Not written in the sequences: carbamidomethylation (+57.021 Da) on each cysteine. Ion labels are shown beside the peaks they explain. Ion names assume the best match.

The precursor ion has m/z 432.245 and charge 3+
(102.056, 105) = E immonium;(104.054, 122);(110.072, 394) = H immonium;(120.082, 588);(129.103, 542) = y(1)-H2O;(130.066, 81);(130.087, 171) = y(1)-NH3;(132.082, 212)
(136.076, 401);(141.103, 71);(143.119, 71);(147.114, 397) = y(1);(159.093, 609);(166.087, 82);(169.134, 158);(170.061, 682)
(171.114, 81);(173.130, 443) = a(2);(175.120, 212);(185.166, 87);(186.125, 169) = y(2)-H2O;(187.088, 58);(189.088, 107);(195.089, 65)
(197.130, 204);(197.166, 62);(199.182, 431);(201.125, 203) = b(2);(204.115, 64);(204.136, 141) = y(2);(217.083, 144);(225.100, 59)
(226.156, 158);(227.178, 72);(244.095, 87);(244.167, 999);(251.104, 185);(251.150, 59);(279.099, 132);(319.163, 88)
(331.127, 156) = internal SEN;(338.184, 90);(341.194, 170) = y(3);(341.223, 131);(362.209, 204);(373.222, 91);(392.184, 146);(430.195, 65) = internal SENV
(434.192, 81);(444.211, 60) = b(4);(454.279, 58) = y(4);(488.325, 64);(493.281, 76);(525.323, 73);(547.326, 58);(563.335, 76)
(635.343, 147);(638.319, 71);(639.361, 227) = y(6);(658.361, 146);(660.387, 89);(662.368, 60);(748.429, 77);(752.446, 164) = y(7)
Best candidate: LSENVINALHGK
Probability: 99%
Elemental formula: C56H95N17O18 | Calculated mass: 1293.7041 Da | Intensity explained: 30% | Cleavages seen: 8 of 11 | Precursor neutral mass: 1293.713 Da | Order taken from the database: L1-S2, E3-N4, N7-A8

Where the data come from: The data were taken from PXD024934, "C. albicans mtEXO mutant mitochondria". Source species: Candida albicans. Protease used: trypsin. Mass spectrometer LTQ Orbitrap Elite, fragmentation HCD.